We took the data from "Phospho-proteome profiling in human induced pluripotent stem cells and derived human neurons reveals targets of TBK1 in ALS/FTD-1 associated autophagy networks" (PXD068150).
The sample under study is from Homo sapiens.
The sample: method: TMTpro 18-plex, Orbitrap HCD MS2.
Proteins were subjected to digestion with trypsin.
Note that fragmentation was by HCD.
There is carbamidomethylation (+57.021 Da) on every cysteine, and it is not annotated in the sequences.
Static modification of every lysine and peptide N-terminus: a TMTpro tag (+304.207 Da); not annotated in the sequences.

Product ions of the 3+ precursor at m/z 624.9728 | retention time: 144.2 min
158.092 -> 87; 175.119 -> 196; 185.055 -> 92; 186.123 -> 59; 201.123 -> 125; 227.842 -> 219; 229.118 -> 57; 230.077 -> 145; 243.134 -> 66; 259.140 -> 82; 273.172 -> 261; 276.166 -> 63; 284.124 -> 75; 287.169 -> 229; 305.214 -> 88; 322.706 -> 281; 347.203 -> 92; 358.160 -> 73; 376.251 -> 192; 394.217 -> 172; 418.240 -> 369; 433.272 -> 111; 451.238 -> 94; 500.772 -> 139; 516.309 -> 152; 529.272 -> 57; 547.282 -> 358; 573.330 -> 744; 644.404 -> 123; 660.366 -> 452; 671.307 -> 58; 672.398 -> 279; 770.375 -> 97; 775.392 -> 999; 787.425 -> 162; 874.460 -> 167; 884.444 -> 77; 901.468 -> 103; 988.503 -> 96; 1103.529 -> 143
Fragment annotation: 175.119 = y1, 276.166 = y2, 347.203 = y3, 418.240 = y4, 547.282 = y5, 660.366 = y6, 775.392 = y7, 874.460 = y8, 988.503 = y9, 1103.529 = y10, 376.251 = b1, 433.272 = b2, 671.307 = b4, 770.375 = b5, 158.092 = y1-17, 259.140 = y2-17, 529.272 = y5-18, 516.309 = b3-98, 573.330 = b4-98, 672.398 = b5-98, 787.425 = b6-98, 901.468 = b7-98, 201.123 = DL-28 internal, 229.118 = DL internal, 230.077 = DN internal, 243.134 = LE internal, 358.160 = DLE internal, 305.214 = tag ion
Peptide matches:
- AGT[Phospho]GVDNVDLEAATR 99%
Chemical formula: C68[13C]7H127N20[15N]2O31P | Calculated monoisotopic mass: 1871.8951 Da | Precursor mass error: +0.8 ppm | Intensity explained: 76% | Bonds covered: 13 of 14 | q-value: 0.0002 | Protein: D-3-phosphoglycerate dehydrogenase (PHGDH, O43175) | Taxon: Homo sapiens | Observed mass: 1871.897 Da